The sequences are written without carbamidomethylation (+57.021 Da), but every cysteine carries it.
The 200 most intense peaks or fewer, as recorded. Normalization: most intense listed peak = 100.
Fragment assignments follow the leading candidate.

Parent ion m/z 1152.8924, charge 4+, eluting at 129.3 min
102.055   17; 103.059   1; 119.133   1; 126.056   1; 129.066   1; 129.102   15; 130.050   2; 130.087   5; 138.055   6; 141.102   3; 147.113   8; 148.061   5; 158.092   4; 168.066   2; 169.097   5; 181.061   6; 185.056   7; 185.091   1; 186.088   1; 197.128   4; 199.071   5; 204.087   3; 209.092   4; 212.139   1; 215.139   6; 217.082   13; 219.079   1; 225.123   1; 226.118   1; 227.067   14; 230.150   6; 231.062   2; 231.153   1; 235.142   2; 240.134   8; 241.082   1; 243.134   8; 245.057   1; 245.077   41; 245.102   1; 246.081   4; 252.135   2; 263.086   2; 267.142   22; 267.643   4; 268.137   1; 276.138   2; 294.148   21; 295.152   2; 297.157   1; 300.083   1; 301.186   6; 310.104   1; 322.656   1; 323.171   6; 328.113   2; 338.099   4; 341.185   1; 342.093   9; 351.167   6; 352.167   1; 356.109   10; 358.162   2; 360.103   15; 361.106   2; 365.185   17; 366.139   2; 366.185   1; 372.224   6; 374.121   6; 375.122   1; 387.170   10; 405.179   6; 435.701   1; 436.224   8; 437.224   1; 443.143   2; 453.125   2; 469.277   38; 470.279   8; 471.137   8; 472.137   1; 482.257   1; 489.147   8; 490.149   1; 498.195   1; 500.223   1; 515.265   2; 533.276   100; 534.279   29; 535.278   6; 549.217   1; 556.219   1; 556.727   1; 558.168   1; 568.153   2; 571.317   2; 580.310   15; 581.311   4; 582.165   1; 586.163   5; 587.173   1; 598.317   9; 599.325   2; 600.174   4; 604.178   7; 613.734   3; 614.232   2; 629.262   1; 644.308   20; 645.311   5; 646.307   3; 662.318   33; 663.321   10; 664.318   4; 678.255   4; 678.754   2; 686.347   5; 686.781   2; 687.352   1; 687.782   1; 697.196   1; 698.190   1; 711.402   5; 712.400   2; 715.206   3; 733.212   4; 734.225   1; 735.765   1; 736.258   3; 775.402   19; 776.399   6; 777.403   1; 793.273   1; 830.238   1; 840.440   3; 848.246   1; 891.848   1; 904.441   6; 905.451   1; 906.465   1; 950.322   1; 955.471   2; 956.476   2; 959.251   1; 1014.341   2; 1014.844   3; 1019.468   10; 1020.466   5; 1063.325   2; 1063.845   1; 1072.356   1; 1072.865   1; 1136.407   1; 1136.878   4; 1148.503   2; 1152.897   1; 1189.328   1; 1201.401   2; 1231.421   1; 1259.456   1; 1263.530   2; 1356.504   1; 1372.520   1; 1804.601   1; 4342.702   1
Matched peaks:
m/z 102.055: imm. E
m/z 103.059: imm. E isotope
m/z 129.102: y1-H2O
m/z 130.087: y1-NH3
m/z 141.102: internal PA-CO
m/z 147.113: y1
m/z 158.092: a2
m/z 169.097: internal PA
m/z 186.088: b2
m/z 215.139: internal EI-CO
m/z 217.082: internal ED-CO
m/z 219.079: internal AM[Oxidation]
m/z 225.123: internal EI-H2O
m/z 227.067: internal ED-H2O
m/z 230.150: y2-CH4SO
m/z 231.062: internal DD
m/z 231.153: y2-CH4SO isotope
m/z 235.142: y5-CH4SO 2+
m/z 240.134: internal PAA
m/z 243.134: internal EI
m/z 245.077: internal ED
m/z 246.081: internal ED isotope
m/z 267.142: y5 2+
m/z 267.643: y5 2+ isotope
m/z 276.138: y2-H2O
m/z 294.148: y2
m/z 295.152: y2 isotope
m/z 297.157: b3-NH3
m/z 301.186: y3-CH4SO
m/z 322.656: y6-H2O 2+
m/z 342.093: internal EDD-H2O
m/z 356.109: internal DEE-H2O
m/z 358.162: internal DEI
m/z 360.103: internal EDD
m/z 361.106: internal EDD isotope
m/z 365.185: y3
m/z 366.185: y3 isotope
m/z 372.224: y4-CH4SO
m/z 374.121: internal DEE
m/z 375.122: internal DEE isotope
m/z 387.170: internal PAAM[Oxidation]
m/z 435.701: b8-H3PO4 2+
m/z 436.224: y4
m/z 437.224: y4 isotope
m/z 469.277: y5-CH4SO
m/z 470.279: y5-CH4SO isotope
m/z 489.147: internal EEDD
m/z 490.149: internal EEDD isotope
m/z 500.223: b9-H3PO4 2+
m/z 533.276: y5
m/z 534.279: y5 isotope
m/z 535.278: y5 2nd isotope
m/z 549.217: b9 2+
m/z 571.317: b5
m/z 598.317: y6-CH4SO
m/z 599.325: y6-CH4SO isotope
m/z 613.734: b10 2+
m/z 614.232: b10 2+ isotope
m/z 629.262: b11-H3PO4 2+
m/z 644.308: y6-H2O
m/z 645.311: y6-H2O isotope
m/z 662.318: y6
m/z 663.321: y6 isotope
m/z 664.318: y6 2nd isotope
m/z 678.255: b11 2+
m/z 678.754: b11 2+ isotope
m/z 686.347: b6
m/z 686.781: b12-H3PO4 2+
m/z 687.352: b6 isotope
m/z 711.402: y7-CH4SO
m/z 712.400: y7-CH4SO isotope
m/z 735.765: b12 2+
m/z 775.402: y7
m/z 776.399: y7 isotope
m/z 777.403: y7 2nd isotope
m/z 793.273: b13 2+
m/z 840.440: y8-CH4SO
m/z 904.441: y8
m/z 905.451: y8 isotope
m/z 955.471: y9-CH4SO
m/z 1014.341: b17-H3PO4 2+
m/z 1014.844: b17-H3PO4 2+ isotope
m/z 1019.468: y9
m/z 1020.466: y9 isotope
m/z 1063.325: b17 2+
m/z 1148.503: y10
m/z 1152.897: precursor 4+
m/z 1263.530: y11
Candidate: NAKKEDS[Phospho]DEEEDDDS[Phospho]EEDEEDDEDEDEDEDEIEPAAM[Oxidation]K (prob. 0.99)
PTMs: phosphorylation on S7, phosphorylation on S15 and oxidation on M37
Formula: C171H256N42O101P2S
Explained intensity: 78%
Bond coverage: 20 of 37
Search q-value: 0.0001
Species: Homo sapiens
Neutral mass: 4607.540 Da
Order not fixed by the main ion series: N1-A2, K3-E5, S7-E9, D14-E17, D18-E27

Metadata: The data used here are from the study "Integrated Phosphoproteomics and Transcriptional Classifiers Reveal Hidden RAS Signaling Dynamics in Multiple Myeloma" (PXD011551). This sample is of Homo sapiens origin. Sample conditions: health: multiple myeloma; strain: AMO-1; extract: phosphopeptide enrichment (Fe3+-IMAC). The protease used was trypsin. Fragmentation: HCD; instrument: Q Exactive Plus.